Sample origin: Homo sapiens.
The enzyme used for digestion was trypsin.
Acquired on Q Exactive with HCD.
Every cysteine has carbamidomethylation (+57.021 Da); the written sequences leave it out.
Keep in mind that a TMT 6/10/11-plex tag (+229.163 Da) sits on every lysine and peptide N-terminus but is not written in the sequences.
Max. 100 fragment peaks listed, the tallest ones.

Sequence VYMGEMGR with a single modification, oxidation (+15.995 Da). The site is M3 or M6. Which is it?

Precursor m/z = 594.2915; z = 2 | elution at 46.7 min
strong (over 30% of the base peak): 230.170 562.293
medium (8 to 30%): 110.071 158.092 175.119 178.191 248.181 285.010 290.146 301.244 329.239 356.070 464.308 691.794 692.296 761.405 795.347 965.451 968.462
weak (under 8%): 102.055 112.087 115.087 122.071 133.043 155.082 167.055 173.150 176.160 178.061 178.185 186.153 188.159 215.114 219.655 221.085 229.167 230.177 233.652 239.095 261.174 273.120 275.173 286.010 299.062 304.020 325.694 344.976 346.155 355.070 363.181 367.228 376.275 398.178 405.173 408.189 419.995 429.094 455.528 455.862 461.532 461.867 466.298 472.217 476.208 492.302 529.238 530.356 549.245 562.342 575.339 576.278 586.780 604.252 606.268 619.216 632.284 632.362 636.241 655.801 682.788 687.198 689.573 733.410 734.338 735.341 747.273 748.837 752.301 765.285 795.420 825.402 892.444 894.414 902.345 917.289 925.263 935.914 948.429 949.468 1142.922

y3 at 363.181, y5 at 549.245 and b5 at 825.402 can be explained by M3 but not by M6. M3 carries the modification: VYM[Oxidation]GEMGR.

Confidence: probable, 95%
Annotation:
- y1, 175.119
- y3, 363.181
- y5, 549.245
- b1, 329.239
- b2, 492.302
- b5, 825.402
- y1-NH3, 158.092
- y2-NH3, 215.114
- y3-NH3, 346.155
- y6-CH4SO, 632.284
- y7-CH4SO, 795.347
- b3-CH4SO, 575.339
- b4-CH4SO, 632.362
- b5-CH4SO, 761.405
- b6-CH4SO, 892.444
- b7-CH4SO, 949.468
- a1, 301.244
- a2, 464.308
- precursor-CH4SO(2+), 562.293
- E immonium, 102.055
- R-NH3 immonium, 112.087
- intact tag, 230.170